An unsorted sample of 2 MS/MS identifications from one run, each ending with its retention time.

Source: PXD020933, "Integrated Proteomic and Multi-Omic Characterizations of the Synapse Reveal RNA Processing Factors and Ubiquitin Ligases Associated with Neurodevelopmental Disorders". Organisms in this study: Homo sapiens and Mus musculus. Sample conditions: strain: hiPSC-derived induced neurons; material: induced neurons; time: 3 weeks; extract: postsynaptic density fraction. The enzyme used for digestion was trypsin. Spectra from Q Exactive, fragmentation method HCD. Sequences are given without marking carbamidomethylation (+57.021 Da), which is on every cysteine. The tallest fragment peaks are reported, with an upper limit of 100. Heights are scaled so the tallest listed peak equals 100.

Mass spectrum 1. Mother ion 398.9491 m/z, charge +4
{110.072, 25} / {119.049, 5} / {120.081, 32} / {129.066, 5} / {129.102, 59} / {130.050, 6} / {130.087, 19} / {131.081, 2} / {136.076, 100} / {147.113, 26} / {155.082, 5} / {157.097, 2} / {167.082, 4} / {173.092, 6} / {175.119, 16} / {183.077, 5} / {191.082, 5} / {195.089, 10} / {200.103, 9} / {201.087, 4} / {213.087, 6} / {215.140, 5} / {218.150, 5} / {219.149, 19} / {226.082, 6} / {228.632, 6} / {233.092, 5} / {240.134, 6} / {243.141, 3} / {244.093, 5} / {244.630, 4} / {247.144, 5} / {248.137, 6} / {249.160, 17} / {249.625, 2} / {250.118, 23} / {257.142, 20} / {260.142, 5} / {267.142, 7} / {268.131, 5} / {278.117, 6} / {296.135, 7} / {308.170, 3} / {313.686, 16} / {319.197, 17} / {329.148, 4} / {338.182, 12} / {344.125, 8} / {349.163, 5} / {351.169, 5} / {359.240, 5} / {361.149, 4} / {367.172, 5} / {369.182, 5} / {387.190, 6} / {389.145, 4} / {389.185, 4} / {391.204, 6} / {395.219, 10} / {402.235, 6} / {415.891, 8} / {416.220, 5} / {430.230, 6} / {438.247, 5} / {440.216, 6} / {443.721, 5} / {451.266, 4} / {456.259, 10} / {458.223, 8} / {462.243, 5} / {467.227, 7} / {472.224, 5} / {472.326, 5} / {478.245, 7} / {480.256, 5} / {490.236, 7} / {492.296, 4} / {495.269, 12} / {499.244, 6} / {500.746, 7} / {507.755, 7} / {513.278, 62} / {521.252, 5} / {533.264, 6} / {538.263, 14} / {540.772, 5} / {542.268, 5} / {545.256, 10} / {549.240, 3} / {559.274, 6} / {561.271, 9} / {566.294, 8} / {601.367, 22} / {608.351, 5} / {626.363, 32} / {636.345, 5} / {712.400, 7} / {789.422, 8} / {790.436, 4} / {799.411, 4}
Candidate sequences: {"MKETAENYLGHTAK": "very strong, 99%"}
Interpreted peaks: y1 147.113, y2 218.150, y3 319.197, y4 456.259, y4²⁺ 228.632, y5 513.278, y5²⁺ 257.142, y6 626.363, y6²⁺ 313.686, y7 789.422, y7²⁺ 395.219, b2 260.142, b3 389.185, b4 490.236, b5 561.271, y1-H2O 129.102, y1-NH3 130.087, y4-H2O 438.247, y5-H2O 495.269, y5-H2O²⁺ 248.137, y6-H2O 608.351, y8-NH3²⁺ 443.721, y9-H2O²⁺ 507.755, b4-H2O 472.224, int TA-H2O 155.082, int TA 173.092, int AE-H2O 183.077, int GH 195.089, int AE 201.087, int EN-H2O 226.082, int EN 244.093, int GHT 296.135, int LGH 308.170, int GHTA 367.172, int KETA 430.230, imm(H) 110.072, imm(Y) 136.076
tR = 22.1 min

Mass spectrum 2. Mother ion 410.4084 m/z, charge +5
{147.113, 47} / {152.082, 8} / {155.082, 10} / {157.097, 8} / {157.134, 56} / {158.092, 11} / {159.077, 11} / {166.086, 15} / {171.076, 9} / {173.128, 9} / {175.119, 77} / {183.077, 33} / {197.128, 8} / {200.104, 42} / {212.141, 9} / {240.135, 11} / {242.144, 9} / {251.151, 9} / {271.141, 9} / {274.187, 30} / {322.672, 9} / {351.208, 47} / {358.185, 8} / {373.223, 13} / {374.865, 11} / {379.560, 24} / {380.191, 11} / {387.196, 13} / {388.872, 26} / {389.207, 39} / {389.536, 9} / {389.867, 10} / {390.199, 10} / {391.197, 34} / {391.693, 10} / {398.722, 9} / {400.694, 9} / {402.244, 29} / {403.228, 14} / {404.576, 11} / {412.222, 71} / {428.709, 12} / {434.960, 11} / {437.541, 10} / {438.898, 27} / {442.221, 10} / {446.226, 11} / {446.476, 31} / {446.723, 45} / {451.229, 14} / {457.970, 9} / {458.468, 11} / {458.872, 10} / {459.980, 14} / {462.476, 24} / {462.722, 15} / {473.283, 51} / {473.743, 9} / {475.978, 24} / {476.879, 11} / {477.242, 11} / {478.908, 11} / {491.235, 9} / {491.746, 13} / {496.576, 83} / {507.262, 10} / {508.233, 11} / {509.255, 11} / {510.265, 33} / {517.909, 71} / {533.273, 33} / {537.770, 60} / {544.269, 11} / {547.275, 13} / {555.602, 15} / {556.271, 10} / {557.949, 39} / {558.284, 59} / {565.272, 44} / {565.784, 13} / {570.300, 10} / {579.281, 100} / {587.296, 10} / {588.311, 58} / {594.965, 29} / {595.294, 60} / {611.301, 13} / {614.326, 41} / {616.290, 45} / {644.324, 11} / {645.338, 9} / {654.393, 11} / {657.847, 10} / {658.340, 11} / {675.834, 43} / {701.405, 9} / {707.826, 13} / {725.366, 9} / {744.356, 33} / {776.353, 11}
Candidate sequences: {"LAQALHEM[Oxidation]REQHDAQVR": "very strong, 99%"}
Interpreted peaks: y1 175.119, y2 274.187, y3 402.244, y4 473.283, y5 588.311, y6 725.366, y8²⁺ 491.746, y9³⁺ 380.191, y11²⁺ 707.826, y12²⁺ 776.353, y12³⁺ 517.909, y13³⁺ 555.602, y14³⁺ 579.281, y1-NH3 158.092, y5-H2O 570.300, y12-CH4SO²⁺ 744.356, b8-H2O²⁺ 446.723, a2 157.134, int AQA 271.141, int ALHE 451.229
tR = 16.4 min